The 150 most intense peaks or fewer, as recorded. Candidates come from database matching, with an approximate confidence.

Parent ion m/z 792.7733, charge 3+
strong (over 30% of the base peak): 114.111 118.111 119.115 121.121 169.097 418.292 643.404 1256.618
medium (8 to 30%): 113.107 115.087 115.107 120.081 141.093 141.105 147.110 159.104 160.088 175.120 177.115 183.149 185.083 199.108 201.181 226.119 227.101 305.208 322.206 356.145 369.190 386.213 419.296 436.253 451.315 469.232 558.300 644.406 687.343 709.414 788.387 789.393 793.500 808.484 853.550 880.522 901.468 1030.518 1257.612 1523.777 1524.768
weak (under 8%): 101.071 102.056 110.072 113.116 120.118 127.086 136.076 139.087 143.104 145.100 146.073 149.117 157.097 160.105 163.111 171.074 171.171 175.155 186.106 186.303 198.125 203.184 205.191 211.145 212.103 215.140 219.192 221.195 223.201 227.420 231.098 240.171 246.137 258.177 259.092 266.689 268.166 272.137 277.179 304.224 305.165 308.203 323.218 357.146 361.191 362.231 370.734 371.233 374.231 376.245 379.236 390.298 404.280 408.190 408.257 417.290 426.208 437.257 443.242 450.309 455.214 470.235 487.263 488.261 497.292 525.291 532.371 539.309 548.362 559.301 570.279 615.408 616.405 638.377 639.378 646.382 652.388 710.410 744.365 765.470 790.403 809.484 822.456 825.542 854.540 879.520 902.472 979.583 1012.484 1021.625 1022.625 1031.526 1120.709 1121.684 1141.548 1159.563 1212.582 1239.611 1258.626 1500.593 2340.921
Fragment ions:
y1+ 175.120
y3+ 386.213
y4+ 487.263
y5+ 558.300
y6+ 687.343
y7+ 788.387
y8+ 901.468
y9+ 1030.518
y10+ 1159.563
y11+ 1256.618
y14+ 1523.777
b1+ 418.292
b3+ 643.404
b5+ 853.550
b7+ 1021.625
b8+ 1120.709
y2-NH3+ 272.137
y3-NH3+ 369.190
y10-H2O+ 1141.548
y11-NH3+ 1239.611
a1+ 390.298
a3+ 615.408
PAV internal 268.166
PEE internal 356.145
PLPA internal 379.236
PQPL internal 436.253
VPEE internal 455.214
PEEL internal 469.232
PEELT internal 570.279
Q immonium 101.071
E immonium 102.056
reporter ion 113.107
reporter ion 113.116
reporter ion 114.111
reporter ion 115.107
reporter ion 118.111
reporter ion 119.115
reporter ion 120.118
reporter ion 121.121
PEE internal iso1 357.146
b1+ iso1 419.296
PQPL internal iso1 437.257
PEEL internal iso1 470.235
y5+ iso1 559.301
b3+ iso1 644.406
y7+ iso1 789.393
y7+ iso2 790.403
y8+ iso1 902.472
b7+ iso1 1022.625
y9+ iso1 1031.526
y11+ iso1 1257.612
y11+ iso2 1258.626
y14+ iso1 1524.768
Sequences that fit:
- (+304.21)-LPQPLPAVPEELTEATPNR [99%]
Modifications: an iTRAQ 8-plex tag on the N-terminus | Elemental formula: C99[13C]7H174N27[15N]O33 | Monoisotopic mass: 2375.3003 Da | Error: -0.9 ppm | Matched intensity: 53% | Cleavages seen: 14 of 18 | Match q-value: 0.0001

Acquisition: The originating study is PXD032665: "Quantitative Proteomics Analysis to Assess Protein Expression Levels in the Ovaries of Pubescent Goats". In terms of species, the sample is from Capra hircus. Recorded for this sample: strain: Anhui white goat; material: ovary; itraq mix: prepubertal and pubertal ovaries. Proteolytic enzyme: trypsin. The instrument in this experiment was Q Exactive HF.